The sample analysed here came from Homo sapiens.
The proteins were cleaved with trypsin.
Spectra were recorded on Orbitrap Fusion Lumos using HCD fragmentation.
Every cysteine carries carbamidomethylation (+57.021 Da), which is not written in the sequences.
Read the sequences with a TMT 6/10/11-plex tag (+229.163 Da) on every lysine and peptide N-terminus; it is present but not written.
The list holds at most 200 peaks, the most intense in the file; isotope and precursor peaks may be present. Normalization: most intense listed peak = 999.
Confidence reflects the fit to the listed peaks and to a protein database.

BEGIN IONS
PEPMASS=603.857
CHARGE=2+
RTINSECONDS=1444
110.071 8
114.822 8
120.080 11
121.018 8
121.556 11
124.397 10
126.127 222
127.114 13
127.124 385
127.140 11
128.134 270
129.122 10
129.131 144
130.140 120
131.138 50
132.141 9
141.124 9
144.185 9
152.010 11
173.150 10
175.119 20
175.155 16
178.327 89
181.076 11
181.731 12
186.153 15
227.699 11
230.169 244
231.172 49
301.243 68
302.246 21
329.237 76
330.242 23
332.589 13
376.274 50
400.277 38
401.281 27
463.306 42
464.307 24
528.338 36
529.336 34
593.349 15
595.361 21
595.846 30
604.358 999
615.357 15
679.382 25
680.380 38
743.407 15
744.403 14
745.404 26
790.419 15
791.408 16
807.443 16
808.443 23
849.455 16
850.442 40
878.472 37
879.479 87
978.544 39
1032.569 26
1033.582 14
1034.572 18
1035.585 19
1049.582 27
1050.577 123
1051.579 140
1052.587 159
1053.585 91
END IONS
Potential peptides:
- VAQSESK, 99%
Modified residues: only the fixed ones | Share of listed intensity explained: 45% | Bonds covered: 6 of 6 | Taxon: Homo sapiens | Neutral mass: 1205.699 Da | Residues whose order the peaks leave open: none
Peak identities: 126.127 = reporter, 127.124 = reporter, 128.134 = reporter, 129.131 = reporter, 130.140 = reporter, 131.138 = reporter, 132.141 = reporter iso1, 230.169 = cleaved tag, 231.172 = cleaved tag iso1, 301.243 = a1+, 302.246 = a1+ iso1, 329.237 = b1+, 330.242 = b1+ iso1, 376.274 = y1+, 400.277 = b2+, 463.306 = y2+, 464.307 = y2+ iso1, 528.338 = b3+, 615.357 = b4+, 679.382 = y4+, 790.419 = y5-NH3+, 807.443 = y5+, 878.472 = y6+